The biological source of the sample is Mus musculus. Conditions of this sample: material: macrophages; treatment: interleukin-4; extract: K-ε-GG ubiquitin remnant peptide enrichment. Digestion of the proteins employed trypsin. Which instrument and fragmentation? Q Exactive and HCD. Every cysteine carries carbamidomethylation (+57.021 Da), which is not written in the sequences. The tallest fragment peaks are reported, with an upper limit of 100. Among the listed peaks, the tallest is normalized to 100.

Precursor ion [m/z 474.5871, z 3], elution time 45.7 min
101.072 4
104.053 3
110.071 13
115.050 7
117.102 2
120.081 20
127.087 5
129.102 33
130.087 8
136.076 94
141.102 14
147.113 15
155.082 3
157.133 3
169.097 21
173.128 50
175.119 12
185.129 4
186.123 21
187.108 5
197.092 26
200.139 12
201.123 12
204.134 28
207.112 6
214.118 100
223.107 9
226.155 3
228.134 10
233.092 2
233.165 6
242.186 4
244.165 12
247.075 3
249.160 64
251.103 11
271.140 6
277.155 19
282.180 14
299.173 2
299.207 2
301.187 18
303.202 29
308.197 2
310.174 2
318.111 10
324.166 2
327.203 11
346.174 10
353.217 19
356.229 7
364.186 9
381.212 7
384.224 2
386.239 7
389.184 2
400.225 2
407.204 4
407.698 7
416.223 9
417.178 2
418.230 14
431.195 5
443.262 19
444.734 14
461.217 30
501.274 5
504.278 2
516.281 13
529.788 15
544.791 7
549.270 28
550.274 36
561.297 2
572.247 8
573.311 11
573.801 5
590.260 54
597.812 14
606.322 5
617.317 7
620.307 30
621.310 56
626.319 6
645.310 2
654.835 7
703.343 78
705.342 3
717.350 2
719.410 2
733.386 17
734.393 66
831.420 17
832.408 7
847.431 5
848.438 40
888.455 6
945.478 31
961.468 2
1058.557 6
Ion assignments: y_1 147.113 | y_2 244.165 | y_3 301.187 | y_4 461.217 | y_5 590.260 | y_6 703.343 | y_7 945.478 | y_8 1058.557 | y_8^2 529.788 | y_10^2 654.835 | b_2 277.155 | b_3 364.186 | b_5 719.410 | y_1-H2O 129.102 | y_1-NH3 130.087 | y_2-H2O 226.155 | y_5-H2O 572.247 | b_3-H2O 346.174 | a_2 249.160 | internal SLK(+114.04) 443.262 | internal YSLK(+114.04) 606.322 | Y immonium 136.076
Possible peptides:
1. IYSLK(+114.04)IECGPK | confident, 99%
PTMs: a diglycine remnant of ubiquitin on K5 | Chemical formula: C63H104N16O19S | Share of listed intensity explained: 35% | Bond coverage: 10 of 10 | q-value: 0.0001
Further peaks fit a co-eluting peptide: VNLAMDVGK/2 at m/z 473.75, with y_2 204.134 | b_2 214.118 | y_3 303.202 | b_3 327.203 | y_4 418.230 | y_5 549.270 | y_6 620.307 | y_7 733.386 | y_8 847.431